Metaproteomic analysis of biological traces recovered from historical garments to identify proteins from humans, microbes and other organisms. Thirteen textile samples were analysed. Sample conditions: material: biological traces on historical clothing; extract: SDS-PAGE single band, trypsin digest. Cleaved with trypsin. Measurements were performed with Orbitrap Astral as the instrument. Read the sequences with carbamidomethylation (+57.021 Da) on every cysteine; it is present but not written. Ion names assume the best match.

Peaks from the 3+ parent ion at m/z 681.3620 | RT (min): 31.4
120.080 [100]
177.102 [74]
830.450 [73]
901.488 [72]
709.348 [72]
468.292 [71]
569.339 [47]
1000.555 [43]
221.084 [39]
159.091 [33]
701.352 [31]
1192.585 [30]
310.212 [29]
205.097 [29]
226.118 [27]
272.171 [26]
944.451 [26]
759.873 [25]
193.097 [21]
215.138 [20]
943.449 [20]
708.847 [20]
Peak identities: 272.171 [y2 +PR]; 468.292 [y4 +PV]; 569.339 [y5 +T]; 830.450 [y7 +NF]; 901.488 [y8 +A]; 1000.555 [y9 +V]; 943.449 [b9]; 310.212 [internal-PVL]; 120.080 [immonium F]; 159.091 [immonium W]
Sequence: WSSSGEPVLVVANFTPVPR
Probability: 90%
Chemical formula: C94H144N24O27
Error: +0.4 ppm
Matched intensity: 55%
Cleavages seen: 7 of 18
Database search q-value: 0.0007
Observed mass: 2041.064 Da
Order taken from the database: W1-L9, N13-F14, P16-V17, P18-R19